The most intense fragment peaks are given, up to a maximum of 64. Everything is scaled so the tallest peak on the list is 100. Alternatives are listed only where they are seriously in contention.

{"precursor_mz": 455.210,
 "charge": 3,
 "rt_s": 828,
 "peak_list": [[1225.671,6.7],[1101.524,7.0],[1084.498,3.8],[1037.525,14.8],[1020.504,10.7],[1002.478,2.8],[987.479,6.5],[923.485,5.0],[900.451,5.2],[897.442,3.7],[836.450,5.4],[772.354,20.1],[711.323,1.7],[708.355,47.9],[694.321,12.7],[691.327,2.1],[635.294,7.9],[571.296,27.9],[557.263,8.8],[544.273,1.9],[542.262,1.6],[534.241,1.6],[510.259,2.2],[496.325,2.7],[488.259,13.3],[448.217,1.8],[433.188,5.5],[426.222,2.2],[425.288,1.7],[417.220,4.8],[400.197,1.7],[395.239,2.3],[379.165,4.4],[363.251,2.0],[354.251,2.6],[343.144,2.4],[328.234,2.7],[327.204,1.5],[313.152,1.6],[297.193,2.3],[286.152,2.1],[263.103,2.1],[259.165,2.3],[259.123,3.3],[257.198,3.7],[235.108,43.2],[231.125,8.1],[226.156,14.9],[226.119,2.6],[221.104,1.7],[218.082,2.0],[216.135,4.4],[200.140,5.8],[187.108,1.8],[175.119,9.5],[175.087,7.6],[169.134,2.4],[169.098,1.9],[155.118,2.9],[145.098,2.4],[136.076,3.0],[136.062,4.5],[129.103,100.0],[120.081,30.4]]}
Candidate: DFNSKHM[Oxidation]ANQR, confident
PTMs: oxidation on M7
Chemical formula: C55H86N20O19S
Share of listed intensity explained: 50%
From protein: Laminin subunit beta-2 (LAMB2, P55268)
Location: 1378-1388
Observed mass: 1362.608 Da
Order taken from the database: D1-F2, N9-Q10
Explained peaks: immonium F 120.081 | y1 175.119 | a2 235.108 | b2 263.103 | y2-NH3 286.152 | y3-NH3 400.197 | y3 417.220 | y4 488.259 | y9-H2O++ 542.262 | y5-CH4SO 571.296 | y5 635.294 | y6-CH4SO 708.355 | b6-H2O 711.323 | y6 772.354 | y7-CH4SO 836.450 | y7 900.451 | y8-CH4SO 923.485 | y8 987.479 | y9-CH4SO 1037.525 | y9-NH3 1084.498 | y9 1101.524

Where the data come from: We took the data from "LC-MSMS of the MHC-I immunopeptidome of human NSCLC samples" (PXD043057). Species of origin: Homo sapiens. The sample: material: lung tumor tissue; clinical group: non-small cell lung carcinoma; extract: MHC class I immunoprecipitation (W6/32), eluted peptides. No protease step here; the peptides were measured undigested. The experiment used orbitrap as its mass spectrometer.